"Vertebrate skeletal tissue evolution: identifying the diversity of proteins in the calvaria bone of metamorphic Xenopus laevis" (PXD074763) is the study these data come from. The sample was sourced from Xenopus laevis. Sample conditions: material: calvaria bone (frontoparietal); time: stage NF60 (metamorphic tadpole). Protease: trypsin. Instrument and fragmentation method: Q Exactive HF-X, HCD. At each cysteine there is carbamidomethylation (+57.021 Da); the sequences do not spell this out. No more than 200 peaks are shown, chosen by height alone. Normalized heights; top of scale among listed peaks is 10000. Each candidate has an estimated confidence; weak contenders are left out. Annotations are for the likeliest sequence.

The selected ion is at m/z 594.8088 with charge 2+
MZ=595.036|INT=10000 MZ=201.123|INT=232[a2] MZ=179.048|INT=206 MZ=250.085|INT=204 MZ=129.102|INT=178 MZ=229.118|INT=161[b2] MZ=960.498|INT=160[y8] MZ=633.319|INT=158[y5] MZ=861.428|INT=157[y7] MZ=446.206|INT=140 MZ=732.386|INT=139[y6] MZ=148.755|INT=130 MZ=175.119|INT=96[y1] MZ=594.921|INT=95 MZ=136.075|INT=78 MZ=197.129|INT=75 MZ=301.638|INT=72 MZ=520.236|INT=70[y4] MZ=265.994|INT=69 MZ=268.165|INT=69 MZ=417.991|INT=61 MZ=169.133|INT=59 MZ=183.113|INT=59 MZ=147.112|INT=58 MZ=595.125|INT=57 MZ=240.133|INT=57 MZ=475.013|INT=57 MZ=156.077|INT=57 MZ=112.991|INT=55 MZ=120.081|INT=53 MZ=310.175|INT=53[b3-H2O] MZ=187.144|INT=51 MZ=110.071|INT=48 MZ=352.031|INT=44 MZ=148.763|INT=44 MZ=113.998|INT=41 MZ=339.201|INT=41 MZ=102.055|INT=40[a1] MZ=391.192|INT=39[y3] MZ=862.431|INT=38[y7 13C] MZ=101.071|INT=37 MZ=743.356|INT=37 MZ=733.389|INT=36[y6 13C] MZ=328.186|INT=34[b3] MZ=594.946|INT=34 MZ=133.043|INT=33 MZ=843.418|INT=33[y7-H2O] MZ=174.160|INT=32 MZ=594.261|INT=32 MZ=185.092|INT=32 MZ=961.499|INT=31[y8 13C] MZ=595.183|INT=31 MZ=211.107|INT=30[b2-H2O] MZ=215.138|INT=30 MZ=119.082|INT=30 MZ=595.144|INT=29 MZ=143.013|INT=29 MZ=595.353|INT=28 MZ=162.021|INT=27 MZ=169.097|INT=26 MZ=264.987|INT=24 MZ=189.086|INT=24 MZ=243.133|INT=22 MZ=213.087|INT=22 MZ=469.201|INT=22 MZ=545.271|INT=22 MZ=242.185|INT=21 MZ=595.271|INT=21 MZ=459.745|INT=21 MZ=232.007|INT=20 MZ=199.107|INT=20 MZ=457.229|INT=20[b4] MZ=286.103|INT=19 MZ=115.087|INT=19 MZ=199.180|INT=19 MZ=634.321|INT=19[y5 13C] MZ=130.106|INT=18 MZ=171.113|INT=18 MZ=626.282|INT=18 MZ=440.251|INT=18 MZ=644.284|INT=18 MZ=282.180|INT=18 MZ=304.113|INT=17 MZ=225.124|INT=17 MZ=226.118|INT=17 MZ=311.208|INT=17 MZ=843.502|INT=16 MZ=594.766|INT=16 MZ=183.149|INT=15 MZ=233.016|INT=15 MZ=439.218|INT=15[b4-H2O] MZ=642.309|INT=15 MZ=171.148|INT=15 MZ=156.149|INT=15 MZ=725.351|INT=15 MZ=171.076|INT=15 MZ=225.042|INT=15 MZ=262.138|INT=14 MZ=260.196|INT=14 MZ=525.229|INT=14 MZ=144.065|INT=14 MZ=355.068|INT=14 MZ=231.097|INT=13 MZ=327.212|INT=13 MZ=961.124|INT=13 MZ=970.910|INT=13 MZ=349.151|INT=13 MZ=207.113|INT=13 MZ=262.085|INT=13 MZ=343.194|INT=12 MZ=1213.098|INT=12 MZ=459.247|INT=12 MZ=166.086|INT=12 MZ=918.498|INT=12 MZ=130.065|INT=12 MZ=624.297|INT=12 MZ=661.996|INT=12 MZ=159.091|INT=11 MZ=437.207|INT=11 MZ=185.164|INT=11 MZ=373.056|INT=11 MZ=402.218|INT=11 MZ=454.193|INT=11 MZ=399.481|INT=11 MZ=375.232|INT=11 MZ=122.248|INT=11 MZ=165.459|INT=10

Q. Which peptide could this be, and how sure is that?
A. EVVEVLETDR, very strong

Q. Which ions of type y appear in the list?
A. y1, y3, y4, y5, y6, y7 and y8.

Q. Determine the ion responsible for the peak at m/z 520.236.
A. The peak at m/z 520.236 belongs to y4, i.e. the last 4 residues (ETDR), charge 1+.

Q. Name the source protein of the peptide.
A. MGC83153 protein (nucb2.S, Q6NTN7), residues 66 to 75; it is shared, with other genes numbering 4.